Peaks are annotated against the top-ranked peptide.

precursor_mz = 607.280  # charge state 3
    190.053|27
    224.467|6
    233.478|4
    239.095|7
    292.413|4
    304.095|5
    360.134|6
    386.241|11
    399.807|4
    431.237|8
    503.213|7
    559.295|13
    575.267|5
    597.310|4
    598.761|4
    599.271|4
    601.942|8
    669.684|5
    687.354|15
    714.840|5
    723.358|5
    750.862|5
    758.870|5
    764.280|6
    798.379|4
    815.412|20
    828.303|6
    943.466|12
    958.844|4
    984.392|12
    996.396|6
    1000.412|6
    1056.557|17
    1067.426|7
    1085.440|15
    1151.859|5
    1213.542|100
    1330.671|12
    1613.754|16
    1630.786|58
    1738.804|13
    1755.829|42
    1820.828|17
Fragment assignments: 431.237 y3 | 559.295 y4 | 687.354 y5 | 815.412 y6 | 943.466 y7 | 1056.557 y8 | 597.310 y9++ | 1330.671 y10 | 723.358 y11++ | 758.870 y12++ | 1630.786 y13 | 190.053 b1 | 304.095 b2 | 764.280 b6 | 503.213 b8++ | 798.379 y6-NH3 | 714.840 y11-NH3++ | 1613.754 y13-NH3
Plausible peptides: {"[Acetyl]-M[Oxidation]NADHHLQQQQQQR": "firm"}
PTMs: acetylation on the N-terminus and oxidation on M1; Matched intensity: 44%; Protein match: Transcriptional activator/repressor MOT3 (MOT3, P54785); Species: Saccharomyces cerevisiae; Observed mass: 1818.818 Da; Stretches of unproven order: Q12-R14

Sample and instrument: The sample material stems from Saccharomyces cerevisiae. Conditions of this sample: material: affinity pull-down eluate. The protease here was trypsin. For these measurements the instrument was Orbitrap Fusion Lumos. Processing: isotope clusters collapsed and converted to charge 1; other peaks left as measured.